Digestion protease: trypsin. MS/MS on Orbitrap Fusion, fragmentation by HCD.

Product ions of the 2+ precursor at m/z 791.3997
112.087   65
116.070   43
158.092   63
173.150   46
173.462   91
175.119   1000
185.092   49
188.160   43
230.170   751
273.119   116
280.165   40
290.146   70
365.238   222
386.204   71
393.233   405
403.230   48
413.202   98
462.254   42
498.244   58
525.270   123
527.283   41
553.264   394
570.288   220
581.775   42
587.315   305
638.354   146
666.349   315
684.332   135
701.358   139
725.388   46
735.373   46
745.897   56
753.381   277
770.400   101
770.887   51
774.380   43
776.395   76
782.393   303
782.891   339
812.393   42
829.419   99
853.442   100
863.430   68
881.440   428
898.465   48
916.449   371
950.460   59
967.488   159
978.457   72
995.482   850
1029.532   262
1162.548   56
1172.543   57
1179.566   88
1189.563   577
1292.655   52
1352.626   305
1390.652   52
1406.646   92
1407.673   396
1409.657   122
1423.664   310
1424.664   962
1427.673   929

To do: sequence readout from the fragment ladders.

Given a precursor m/z of 791.3997 and a charge of 2+, the neutral mass equals 1580.785 Da.

Series: y; read from: C-terminus; start: water plus a proton (19.018):
y1 175.119: +156.101 = R
y2 290.146: +115.027 = D
y3 403.230: +113.084 = L/I
y5 587.315: +184.085 = a gap consistent with P + S
y6 701.358: +114.043 = N
y7 829.419: +128.061 = Q
y8 916.449: +87.030 = S
y9 1029.532: +113.083 = L/I
y10 1189.563: +160.031 = C(+57.02)
Whole peptide (MH+) minus the last y ion: 392.23 = Y with the terminal +229.16

With a proton (1.007) as the starting point, the b ladder from the N-terminus reads:
b1 393.233: +392.226 = Y with the terminal +229.16
b2 553.264: +160.031 = C(+57.02)
b3 666.349: +113.085 = L/I
b4 753.381: +87.032 = S
b5 881.440: +128.059 = Q
b6 995.482: +114.042 = N
b8 1179.566: +184.084 = a gap consistent with P + S
b9 1292.655: +113.089 = L/I
b10 1407.673: +115.018 = D
MH+ - H2O - last b ion: 156.11 = R

Reading, N- to C-terminus: [TMT6plex]-YC[Carbamidomethyl]LSQN<gap 184.084>LDR (unresolved stretches are given as masses). L is written for L/I.

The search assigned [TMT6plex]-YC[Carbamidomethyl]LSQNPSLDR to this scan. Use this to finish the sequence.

Gap 184.084 -> PS (184.085)
Total: 1580.782 Da calculated, 1580.785 Da from the precursor.

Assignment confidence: very strong, 99%
Explained peaks: R-17 immonium = 112.087; y1-17 = 158.092; y1 = 175.119; internal PS = 185.092; tag ion = 230.170; y2-17 = 273.119; y2 = 290.146; a1 = 365.238; y3-17 = 386.204; b1 = 393.233; y3 = 403.230; internal PSLD = 413.202; a2 = 525.270; b2 = 553.264; y5-17 = 570.288; y5 = 587.315; a3 = 638.354; b3 = 666.349; y6-17 = 684.332; y6 = 701.358; a4 = 725.388; b4-18 = 735.373; b4 = 753.381; p-18^2 = 782.393; p-17^2 = 782.891; y7-17 = 812.393; y7 = 829.419; a5 = 853.442; b5-18 = 863.430; b5 = 881.440; y8 = 916.449; a6 = 967.488; b6-17 = 978.457; b6 = 995.482; y9 = 1029.532; b8-17 = 1162.548; y10-17 = 1172.543; b8 = 1179.566; y10 = 1189.563; b9 = 1292.655; b10-17 = 1390.652; b10 = 1407.673